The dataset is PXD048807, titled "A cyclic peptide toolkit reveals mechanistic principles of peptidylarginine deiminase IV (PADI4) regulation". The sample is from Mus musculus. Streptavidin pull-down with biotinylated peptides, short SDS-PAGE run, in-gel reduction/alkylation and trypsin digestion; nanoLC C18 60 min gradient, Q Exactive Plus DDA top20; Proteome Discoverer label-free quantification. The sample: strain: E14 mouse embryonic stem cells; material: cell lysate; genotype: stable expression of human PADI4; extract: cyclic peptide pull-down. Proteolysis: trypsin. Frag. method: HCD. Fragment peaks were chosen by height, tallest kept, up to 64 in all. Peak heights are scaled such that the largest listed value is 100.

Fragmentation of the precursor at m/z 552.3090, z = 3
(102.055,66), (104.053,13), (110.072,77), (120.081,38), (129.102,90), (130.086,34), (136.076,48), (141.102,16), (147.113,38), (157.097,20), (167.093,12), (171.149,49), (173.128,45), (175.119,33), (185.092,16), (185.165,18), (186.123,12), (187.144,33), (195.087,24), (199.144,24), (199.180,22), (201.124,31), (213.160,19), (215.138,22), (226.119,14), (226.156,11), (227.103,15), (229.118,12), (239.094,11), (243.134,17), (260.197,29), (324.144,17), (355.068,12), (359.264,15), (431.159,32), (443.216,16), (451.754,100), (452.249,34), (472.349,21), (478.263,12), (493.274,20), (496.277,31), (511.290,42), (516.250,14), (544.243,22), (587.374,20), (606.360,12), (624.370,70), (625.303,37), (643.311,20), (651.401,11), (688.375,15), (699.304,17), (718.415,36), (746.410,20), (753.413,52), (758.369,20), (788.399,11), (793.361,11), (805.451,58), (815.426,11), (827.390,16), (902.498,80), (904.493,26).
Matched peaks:
- 102.055: E immonium
- 104.053: M immonium
- 129.102: y1-18
- 130.086: y1-17
- 147.113: y1
- 226.156: b2
- 260.197: y2
- 359.264: y3
- 431.159: internal PSMD
- 451.754: y8(2+)
- 472.349: y4
- 493.274: b5-18
- 496.277: internal PPTSL
- 511.290: b5
- 544.243: internal PSMDI
- 587.374: y5
- 606.360: b6-18
- 624.370: b6
- 643.311: internal PSMDIV
- 718.415: y6
- 753.413: b7
- 805.451: y7
- 902.498: y8
Ranked matches: {"KPPTSLEPSMDIVLK": 0.99}
Mods: none | Precursor error: +2.4 ppm | Matched intensity: 50% | Taxon: Mus musculus